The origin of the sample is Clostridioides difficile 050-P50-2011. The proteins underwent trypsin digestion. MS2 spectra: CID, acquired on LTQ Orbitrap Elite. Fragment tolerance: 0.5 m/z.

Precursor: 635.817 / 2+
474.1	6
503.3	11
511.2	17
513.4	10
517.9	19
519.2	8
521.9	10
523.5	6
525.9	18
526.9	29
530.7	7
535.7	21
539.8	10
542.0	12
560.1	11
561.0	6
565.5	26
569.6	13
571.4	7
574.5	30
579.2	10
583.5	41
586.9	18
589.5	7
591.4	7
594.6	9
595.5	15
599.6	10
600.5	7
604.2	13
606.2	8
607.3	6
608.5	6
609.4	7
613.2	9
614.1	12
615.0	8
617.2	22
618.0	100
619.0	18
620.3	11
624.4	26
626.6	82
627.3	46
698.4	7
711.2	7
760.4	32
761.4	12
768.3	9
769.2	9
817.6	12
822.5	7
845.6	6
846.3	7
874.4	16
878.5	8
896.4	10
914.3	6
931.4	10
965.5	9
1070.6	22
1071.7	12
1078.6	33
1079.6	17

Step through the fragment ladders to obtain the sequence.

The precursor at m/z 635.817 with charge 2+ has a neutral mass of 1269.619 Da.

Starting from water plus a proton (19.018), the y series reads from the C-terminus:
y? 511.2: +492.2 = a stretch of undetermined residues
y? 624.4: +113.2 = L/I
y? 711.2: +86.8 = S
y? 768.3: +57.1 = G
y? 896.4: +128.1 = K/Q
y? 1070.6: +174.2 = perhaps A + C, or S + S (order unknown)
Remainder from the last y ion to MH+: 200.0 = perhaps A + E, or C + P, or L/I + S, or T + V (order unknown)

The b series is read from the N-terminus and starts from a proton (1.007):
b? 503.3: +502.3 = a stretch of undetermined residues
b? 560.1: +56.8 = G
b? 760.4: +200.3 = perhaps A + E, or C + P, or L/I + S, or T + V (order unknown)
b? 817.6: +57.2 = G
b? 874.4: +56.8 = G
b? 931.4: +57.0 = G
b? 1078.6: +147.2 = F
Final b -> MH+ less water: 174.0 = perhaps A + C, or S + S (order unknown)

These singly charged ions give only part of the sequence: <gap 200.0><gap 174.2>(K/Q)GSLGGGF<gap 174.0>. Read L as L or I.

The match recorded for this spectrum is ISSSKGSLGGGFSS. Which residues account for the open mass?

200.0: IS, 200.116 by calculation
174.2: SS, 174.064 by calculation
174.0: SS, 174.064 by calculation
Whole peptide: calculated 1269.620 Da, measured 1269.619.

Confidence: 99%
Labelled peaks:
y6+: 511.2
y7+: 624.4
y8+: 711.2
y9+: 768.3
y10+: 896.4
y12+: 1070.6
y12++: 535.7
y13++: 579.2
b5+: 503.3
b6+: 560.1
b8+: 760.4
b9+: 817.6
b10+: 874.4
b11+: 931.4
b12+: 1078.6
b13++: 583.5
y10-H2O+: 878.5
y11-H2O+: 965.5
b11-NH3+: 914.3
p-H2O++: 626.6
b8+ iso1: 761.4
y12+ iso1: 1071.7
b12+ iso1: 1079.6